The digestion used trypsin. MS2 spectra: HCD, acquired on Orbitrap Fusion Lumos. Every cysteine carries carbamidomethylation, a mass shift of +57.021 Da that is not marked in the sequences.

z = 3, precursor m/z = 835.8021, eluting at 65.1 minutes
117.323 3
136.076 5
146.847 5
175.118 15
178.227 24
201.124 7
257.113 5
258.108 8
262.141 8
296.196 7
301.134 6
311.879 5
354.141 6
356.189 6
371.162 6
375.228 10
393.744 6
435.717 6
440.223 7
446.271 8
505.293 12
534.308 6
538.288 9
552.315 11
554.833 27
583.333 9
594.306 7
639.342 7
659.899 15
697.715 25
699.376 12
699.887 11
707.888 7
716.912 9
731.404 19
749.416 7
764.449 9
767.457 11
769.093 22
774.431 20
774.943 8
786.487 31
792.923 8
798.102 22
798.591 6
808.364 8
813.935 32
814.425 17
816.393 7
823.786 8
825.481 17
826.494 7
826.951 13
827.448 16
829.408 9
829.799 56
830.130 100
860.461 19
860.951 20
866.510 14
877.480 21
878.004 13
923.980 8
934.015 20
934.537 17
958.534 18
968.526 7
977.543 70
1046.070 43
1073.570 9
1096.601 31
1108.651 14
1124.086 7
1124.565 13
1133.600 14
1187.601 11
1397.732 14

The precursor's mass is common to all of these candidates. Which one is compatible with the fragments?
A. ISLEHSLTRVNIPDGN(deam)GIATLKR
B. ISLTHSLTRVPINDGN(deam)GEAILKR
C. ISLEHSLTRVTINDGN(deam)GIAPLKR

B
Counting the matched b and y ions gives 3 for A, 25 for B and 3 for C.

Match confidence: firm, 98%
Interpreted peaks: 175.118: y1, 786.487: y7, 393.744: y7 2+, 958.534: y9, 1073.570: y10, 1187.601: y11, 594.306: y11 2+, 1397.732: y13, 699.376: y13 2+, 826.951: y15 2+, 877.480: y16 2+, 934.015: y17 2+, 977.543: y18 2+, 1046.070: y19 2+, 1096.601: y20 2+, 731.404: y20 3+, 769.093: y21 3+, 798.102: y22 3+, 201.124: b2, 552.315: b5, 639.342: b6, 505.293: b9 2+, 1108.651: b10, 554.833: b10 2+, 659.899: b12 2+, 716.912: b13 2+, 774.431: b14 2+, 860.461: b16 2+, 968.526: y18-H2O 2+, 296.196: b3-H2O, 534.308: b5-H2O, 829.799: precursor-H2O 3+, 830.130: precursor-NH3 3+, 258.108: int. GEA, 827.448: y15 2+ 13C